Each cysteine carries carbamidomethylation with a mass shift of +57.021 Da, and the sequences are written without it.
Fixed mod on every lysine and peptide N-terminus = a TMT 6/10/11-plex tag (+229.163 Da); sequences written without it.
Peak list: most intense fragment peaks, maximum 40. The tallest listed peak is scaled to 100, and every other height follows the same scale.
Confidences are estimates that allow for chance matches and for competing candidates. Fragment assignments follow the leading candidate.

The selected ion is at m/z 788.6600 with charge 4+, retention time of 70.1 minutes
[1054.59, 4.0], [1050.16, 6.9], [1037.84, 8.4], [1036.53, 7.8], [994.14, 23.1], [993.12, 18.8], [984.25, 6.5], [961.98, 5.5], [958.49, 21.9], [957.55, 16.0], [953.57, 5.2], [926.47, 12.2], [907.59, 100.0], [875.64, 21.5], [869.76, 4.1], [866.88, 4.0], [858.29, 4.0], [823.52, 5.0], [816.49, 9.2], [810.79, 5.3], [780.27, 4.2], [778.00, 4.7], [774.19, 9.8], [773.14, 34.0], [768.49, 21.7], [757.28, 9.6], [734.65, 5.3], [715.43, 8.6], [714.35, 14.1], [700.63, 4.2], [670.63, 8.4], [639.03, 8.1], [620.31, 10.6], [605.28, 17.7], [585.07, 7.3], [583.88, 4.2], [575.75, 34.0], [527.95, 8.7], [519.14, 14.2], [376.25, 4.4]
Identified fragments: y1+ = 376.25, y10++ = 773.14, y12++ = 858.29, y13+++ = 605.28, y14++ = 957.55, y14+++ = 639.03, y15++ = 993.12, b4+ = 714.35, b7+ = 953.57, b8+ = 1054.59, b8++ = 527.95, b11++ = 670.63, y5-H2O+ = 816.49, b8-H2O+ = 1036.53, b4+ M+1 = 715.43
Rank 1: IIEEAPATIATPAVFEHM(ox)EQCAVK + a sodium ion in place of a proton (+21.982 Da) (site open)
Chance of being right: 40%
Lower-ranked matches: none of these (confidence 60%)

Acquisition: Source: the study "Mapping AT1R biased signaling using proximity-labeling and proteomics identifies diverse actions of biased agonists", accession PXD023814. This sample is of Homo sapiens origin. Sample details: material: cells (streptavidin-enriched proximity-labeled proteins); genotype: doxycycline-inducible AT1R-APEX overexpression; extract: biotin-streptavidin enrichment; method: TMT multiplexed labeling, Orbitrap. For digestion, trypsin was used. Peptide fragmentation: CID. Expect fragment mass errors of up to 0.5 m/z.